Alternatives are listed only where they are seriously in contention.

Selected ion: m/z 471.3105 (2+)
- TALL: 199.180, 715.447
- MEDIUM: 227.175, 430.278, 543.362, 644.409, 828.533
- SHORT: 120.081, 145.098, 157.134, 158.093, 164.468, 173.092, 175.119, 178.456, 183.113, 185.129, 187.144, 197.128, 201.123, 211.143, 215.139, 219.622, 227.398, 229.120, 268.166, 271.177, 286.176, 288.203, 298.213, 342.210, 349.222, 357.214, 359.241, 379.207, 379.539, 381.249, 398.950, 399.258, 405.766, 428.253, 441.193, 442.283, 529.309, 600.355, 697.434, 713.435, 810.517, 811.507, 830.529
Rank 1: ILATLAALR
Estimated confidence: very strong, 99%
Mods: none
Chemical formula: C43H80N12O11
Precursor mass error: -0.5 ppm
Matched intensity: 91%
Cleavages seen: 8 of 8
From protein: UDP-N-acetylmuramate--L-alanyl-gamma-D-glutamyl-meso-2,6-diaminoheptandioate ligase (mpl, P37773)
Position in protein: 337-345
Species: Escherichia coli
Measured neutral mass: 940.606 Da
Residues the ladder does not order: none
Peak annotations: 145.098 int(AT-CO); 157.134 int(LA-CO); 158.093 y1-NH3; 173.092 int(AT); 175.119 y1; 185.129 int(LA); 187.144 int(TL-CO); 197.128 int(TL-H2O); 199.180 a2; 215.139 int(TL); 227.175 b2; 268.166 int(LAT-H2O); 271.177 y2-NH3; 286.176 int(LAT); 288.203 y2; 298.213 b3; 342.210 y3-NH3; 349.222 y7-H2O++; 357.214 int(ATLA); 359.241 y3; 381.249 b4-H2O; 399.258 b4; 405.766 y8-H2O++; 430.278 y4; 543.362 y5; 644.409 y6; 697.434 y7-H2O; 715.447 y7; 810.517 y8-H2O; 811.507 y8-NH3; 828.533 y8

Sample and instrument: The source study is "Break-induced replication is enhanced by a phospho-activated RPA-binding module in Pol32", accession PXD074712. Species in the dataset: Escherichia coli and Saccharomyces cerevisiae. Experimental condition: material: recombinant Trx-Pol32 RBM (aa 248-264) fusion protein expressed in E. coli; treatment: in vitro kinase reaction with TAP-tagged Cdc5. Proteolysis: trypsin. The measurements used Orbitrap Exploris 480 as the mass spectrometer and HCD for fragmentation.